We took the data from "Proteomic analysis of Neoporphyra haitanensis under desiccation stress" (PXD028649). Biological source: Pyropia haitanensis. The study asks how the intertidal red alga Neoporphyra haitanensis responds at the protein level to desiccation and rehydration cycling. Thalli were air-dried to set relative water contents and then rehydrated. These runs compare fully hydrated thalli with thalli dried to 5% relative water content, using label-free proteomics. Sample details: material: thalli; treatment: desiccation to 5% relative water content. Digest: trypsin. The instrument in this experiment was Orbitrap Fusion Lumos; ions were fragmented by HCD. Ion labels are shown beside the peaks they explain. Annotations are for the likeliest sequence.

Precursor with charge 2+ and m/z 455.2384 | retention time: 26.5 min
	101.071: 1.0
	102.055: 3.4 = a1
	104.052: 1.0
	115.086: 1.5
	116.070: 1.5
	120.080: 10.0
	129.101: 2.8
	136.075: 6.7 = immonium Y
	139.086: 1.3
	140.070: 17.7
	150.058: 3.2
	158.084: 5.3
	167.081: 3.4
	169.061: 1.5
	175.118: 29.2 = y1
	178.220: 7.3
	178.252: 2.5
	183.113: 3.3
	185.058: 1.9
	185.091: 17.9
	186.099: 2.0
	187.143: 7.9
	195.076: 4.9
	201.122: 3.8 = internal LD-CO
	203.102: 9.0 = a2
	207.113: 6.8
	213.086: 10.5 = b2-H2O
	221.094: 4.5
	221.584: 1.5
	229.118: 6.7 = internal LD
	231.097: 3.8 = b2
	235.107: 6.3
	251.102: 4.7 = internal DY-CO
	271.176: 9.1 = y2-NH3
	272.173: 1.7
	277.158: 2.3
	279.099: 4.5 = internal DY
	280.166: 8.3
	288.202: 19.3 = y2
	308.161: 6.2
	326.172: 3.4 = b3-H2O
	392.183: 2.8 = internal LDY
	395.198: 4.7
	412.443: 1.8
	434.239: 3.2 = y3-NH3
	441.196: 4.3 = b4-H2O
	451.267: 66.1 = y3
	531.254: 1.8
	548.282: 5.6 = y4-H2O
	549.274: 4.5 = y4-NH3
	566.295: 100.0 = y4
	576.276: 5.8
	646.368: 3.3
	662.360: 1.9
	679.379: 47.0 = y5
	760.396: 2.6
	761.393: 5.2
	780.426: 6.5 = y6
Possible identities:
- ETLDYLR, 99%
Explained intensity: 69%
Protein: Uncharacterized protein (I4F81_012578, A0ACC3CJH4)
Location: 254-260
Measured neutral mass: 908.462 Da